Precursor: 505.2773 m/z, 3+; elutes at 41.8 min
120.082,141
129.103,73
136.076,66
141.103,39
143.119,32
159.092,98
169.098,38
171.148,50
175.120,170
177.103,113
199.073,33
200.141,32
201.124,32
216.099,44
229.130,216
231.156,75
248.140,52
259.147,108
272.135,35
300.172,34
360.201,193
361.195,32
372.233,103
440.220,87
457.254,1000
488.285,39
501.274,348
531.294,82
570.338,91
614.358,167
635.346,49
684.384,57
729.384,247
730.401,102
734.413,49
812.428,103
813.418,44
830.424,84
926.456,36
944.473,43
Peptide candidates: unidentified

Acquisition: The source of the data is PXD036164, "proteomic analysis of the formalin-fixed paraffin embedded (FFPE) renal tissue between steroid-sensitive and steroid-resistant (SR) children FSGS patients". The sample originates from Homo sapiens. Sample conditions: material: kidney biopsy, formalin-fixed paraffin-embedded; clinical group: focal segmental glomerulosclerosis (children). Protease used: trypsin. Instrument = Q Exactive HF; fragmentation = HCD.